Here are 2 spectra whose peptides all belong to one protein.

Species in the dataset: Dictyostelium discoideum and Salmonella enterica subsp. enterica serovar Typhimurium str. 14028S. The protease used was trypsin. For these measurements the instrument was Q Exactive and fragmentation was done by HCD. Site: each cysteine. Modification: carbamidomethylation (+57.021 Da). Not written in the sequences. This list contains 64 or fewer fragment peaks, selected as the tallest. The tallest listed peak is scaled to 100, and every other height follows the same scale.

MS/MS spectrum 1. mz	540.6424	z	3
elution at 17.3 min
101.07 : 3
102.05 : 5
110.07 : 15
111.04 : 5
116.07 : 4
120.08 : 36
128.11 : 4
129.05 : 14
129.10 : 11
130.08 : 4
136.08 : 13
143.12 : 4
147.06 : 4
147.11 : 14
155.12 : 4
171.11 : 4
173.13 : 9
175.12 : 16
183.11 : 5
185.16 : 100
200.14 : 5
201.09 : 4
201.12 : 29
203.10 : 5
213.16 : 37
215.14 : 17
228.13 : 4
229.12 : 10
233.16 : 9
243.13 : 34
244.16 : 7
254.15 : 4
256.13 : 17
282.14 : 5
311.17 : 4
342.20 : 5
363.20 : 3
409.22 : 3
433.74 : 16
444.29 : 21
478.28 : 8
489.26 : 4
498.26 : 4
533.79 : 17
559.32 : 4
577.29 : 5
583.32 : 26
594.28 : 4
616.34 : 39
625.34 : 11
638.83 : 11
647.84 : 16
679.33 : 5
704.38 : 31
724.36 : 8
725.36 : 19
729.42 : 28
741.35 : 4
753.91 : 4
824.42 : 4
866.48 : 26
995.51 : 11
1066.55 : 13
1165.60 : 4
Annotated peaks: 175.12 (y_1); 444.29 (y_4); 559.32 (y_5); 616.34 (y_6); 729.42 (y_7); 866.48 (y_8); 433.74 (y_8++); 498.26 (y_9++); 533.79 (y_10++); 583.32 (y_11++); 647.84 (y_12++); 704.38 (y_13++); 753.91 (y_14++); 213.16 (b_2); 489.26 (y_9-H2O++); 638.83 (y_12-H2O++); 185.16 (a_2); 143.12 (VA-CO internal); 171.11 (VA internal); 201.09 (AQ[Deamidated] internal); 201.12 (EV-CO internal); 215.14 (LE-CO internal); 229.12 (EV internal); 243.13 (LE internal); 342.20 (VLE internal); 102.05 (E immonium); 110.07 (H immonium)
Candidates, best first:
#1 LVLEVAQ[Deamidated]HLGDGIVR - secure

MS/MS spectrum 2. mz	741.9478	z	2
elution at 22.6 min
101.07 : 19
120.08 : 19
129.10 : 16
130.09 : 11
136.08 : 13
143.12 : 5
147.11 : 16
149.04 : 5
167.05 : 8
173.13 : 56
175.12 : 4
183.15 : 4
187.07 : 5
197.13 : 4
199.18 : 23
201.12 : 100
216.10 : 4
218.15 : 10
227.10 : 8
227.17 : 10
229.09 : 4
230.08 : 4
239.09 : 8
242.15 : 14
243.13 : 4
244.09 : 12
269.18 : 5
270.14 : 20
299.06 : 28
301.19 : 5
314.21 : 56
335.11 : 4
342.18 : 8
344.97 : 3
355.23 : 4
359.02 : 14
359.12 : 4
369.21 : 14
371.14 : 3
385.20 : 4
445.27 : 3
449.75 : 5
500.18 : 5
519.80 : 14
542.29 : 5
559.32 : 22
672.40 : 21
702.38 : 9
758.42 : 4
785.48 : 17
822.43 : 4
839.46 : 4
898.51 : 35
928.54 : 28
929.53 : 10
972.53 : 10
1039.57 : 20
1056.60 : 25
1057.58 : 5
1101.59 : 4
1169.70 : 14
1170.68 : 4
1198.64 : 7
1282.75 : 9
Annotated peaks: 147.11 (y_1); 218.15 (y_2); 445.27 (y_4); 559.32 (y_5); 672.40 (y_6); 785.48 (y_7); 928.54 (y_8); 1056.60 (y_9); 201.12 (b_2); 314.21 (b_3); 129.10 (y_1-H2O); 130.09 (y_1-NH3); 542.29 (y_5-NH3); 1039.57 (y_9-NH3); 519.80 (y_9-H2O++); 173.13 (a_2); 199.18 (LI-CO internal); 227.17 (LI internal); 229.09 (NN internal); 242.15 (IQ internal); 342.18 (INN internal); 355.23 (LIQ internal); 101.07 (Q immonium)
Candidates, best first:
#1 TVLIQE[Methyl]LINNIAK - probable

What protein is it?
ATP synthase F(1) complex catalytic subunit beta, mitochondrial (atp5f1b, Q55CS9, Dictyostelium discoideum).

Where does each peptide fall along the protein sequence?
LVLEVAQHLGDGIVR (145-159), TVLIQELINNIAK (263-275).

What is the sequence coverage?
Residues covered: 28; residues in the protein: 651; coverage: 4%.